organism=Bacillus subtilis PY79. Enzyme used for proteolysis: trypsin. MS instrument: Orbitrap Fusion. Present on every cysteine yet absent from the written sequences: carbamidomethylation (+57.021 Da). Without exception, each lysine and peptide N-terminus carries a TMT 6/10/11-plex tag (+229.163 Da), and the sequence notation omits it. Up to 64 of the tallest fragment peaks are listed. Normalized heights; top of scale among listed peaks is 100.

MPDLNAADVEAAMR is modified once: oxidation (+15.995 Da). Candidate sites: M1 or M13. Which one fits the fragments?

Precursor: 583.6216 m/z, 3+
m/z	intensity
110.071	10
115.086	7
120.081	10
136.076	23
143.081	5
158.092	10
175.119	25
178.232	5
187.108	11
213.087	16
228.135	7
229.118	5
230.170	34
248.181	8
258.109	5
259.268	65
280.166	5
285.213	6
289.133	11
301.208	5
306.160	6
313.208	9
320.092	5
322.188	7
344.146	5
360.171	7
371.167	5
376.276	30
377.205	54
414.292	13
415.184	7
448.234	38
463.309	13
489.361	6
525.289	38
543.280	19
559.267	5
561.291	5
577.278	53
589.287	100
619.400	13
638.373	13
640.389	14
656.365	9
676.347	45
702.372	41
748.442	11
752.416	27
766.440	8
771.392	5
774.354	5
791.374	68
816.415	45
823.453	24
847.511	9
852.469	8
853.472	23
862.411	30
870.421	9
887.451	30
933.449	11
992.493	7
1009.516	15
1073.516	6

b1 at 377.205, b3 at 589.287 and y7 at 791.374: consistent with M1, not with M13. Site = M1; peptide = M(+15.99)PDLNAADVEAAMR.

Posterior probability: 0.99
Marked peaks: internal AA-CO 115.086 | internal AA 143.081 | y1-NH3 158.092 | y1 175.119 | internal PD 213.087 | internal LN 228.135 | internal DL 229.118 | cleaved tag 230.170 | internal AAD 258.109 | y2-NH3 289.133 | y2 306.160 | internal DVE 344.146 | y3-NH3 360.171 | b1 377.205 | internal ADVE 415.184 | y4 448.234 | b3-CH4SO 525.289 | y5-H2O 559.267 | a3 561.291 | y5 577.278 | b3 589.287 | b4-CH4SO 638.373 | y6 676.347 | b4 702.372 | b5-CH4SO 752.416 | y7-NH3 774.354 | y7 791.374 | b5 816.415 | b6-CH4SO 823.453 | y8 862.411 | b6-NH3 870.421 | b6 887.451 | y9 933.449 | b8-CH4SO 1009.516 | b8 1073.516